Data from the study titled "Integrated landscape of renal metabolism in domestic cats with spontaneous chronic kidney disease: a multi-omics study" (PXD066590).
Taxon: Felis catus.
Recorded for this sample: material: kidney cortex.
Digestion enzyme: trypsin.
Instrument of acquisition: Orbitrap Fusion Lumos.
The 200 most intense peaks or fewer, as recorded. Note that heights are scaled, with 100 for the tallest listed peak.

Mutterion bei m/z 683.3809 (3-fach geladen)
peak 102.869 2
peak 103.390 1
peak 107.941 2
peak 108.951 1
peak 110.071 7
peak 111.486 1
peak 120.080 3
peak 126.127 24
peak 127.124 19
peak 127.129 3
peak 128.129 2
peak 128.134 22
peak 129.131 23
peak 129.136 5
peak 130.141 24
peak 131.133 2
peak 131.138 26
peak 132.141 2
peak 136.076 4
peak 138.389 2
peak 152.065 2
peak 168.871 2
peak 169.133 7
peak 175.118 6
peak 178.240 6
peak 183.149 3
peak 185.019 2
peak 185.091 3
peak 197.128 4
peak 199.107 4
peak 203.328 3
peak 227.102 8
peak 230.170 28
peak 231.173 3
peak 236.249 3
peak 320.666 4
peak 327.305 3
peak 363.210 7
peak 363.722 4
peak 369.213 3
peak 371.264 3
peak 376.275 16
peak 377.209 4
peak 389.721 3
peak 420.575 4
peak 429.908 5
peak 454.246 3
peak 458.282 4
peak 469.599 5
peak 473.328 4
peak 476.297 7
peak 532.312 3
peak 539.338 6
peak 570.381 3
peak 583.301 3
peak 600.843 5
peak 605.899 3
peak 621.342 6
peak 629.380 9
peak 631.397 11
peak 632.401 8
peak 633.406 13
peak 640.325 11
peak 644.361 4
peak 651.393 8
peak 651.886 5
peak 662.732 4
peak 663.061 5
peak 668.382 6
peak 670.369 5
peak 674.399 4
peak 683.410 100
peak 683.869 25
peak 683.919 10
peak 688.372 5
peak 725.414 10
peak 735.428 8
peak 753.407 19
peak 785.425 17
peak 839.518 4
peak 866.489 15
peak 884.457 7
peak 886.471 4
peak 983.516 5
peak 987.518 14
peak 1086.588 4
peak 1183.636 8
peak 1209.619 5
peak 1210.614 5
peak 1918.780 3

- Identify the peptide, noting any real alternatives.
  SPSK[TMT6plex]PLPEVTDEYK[TMT6plex] (near certain, 99%)

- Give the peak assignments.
  y1 (376.275); y2 (539.338); y3 (668.382); y5 (884.457); y6 (983.516); y8 (1209.619); b2 (185.091); b4 (629.380); b5^2+ (363.722); b6 (839.518); immonium Y (136.076); intact tag (230.170); tag reporter (126.127); tag reporter (127.124); tag reporter (127.129); tag reporter (128.129); tag reporter (128.134); tag reporter (129.131); tag reporter (129.136); tag reporter (130.141); tag reporter (131.133); tag reporter (131.138); tag reporter 13C (132.141); intact tag 13C (231.173); y8 13C (1210.614)

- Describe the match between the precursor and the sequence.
  We calculate m/z 683.3820, so the error is -1.7 ppm.

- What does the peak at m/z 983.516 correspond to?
  That peak, m/z 983.516, is y6: the last 6 residues (VTDEYK), charge 1+.